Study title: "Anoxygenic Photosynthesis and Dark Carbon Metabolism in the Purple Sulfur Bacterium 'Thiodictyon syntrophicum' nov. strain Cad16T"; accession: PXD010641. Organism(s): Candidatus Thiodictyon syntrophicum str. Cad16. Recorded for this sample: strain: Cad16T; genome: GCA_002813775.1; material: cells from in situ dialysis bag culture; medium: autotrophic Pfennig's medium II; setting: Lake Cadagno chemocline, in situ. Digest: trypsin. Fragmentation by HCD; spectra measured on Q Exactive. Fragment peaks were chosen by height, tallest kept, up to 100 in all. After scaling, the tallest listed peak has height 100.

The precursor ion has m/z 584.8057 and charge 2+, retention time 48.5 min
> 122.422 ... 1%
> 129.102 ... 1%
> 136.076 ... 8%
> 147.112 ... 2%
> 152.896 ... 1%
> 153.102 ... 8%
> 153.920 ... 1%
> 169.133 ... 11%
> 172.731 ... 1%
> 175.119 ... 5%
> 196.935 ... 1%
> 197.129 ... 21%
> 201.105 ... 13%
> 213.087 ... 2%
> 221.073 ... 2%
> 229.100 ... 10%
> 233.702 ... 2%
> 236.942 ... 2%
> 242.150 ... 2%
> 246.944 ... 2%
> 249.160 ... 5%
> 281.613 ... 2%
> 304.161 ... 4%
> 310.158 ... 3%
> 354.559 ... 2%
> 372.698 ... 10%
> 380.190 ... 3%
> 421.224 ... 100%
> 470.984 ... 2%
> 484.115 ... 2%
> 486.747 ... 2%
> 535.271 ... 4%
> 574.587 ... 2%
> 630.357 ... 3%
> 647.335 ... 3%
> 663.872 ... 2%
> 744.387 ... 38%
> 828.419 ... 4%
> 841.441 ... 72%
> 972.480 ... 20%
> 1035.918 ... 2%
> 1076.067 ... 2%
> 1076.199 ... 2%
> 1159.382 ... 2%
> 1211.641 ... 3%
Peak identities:
- 169.13: a_2
- 175.12: y_1
- 197.13: b_2
- 201.11: internal-PM-CO
- 229.10: internal-PM
- 304.16: y_2
- 310.16: b_3-H2O
- 372.70: y_6++
- 421.22: y_7++
- 486.75: y_8++
- 535.27: y_9++
- 647.34: y_5
- 744.39: y_6
- 841.44: y_7
- 972.48: y_8
Possible identities:
* VPMPPLTEER [99%]
Modifications: none; Elemental formula: C51H85N13O16S; Error: +0.9 ppm; Intensity explained: 81%; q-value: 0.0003; Protein: Ribosome-recycling factor (frr, A0A2K8UCN4); Organism: Candidatus Thiodictyon; Order not fixed by the main ion series: L6-E8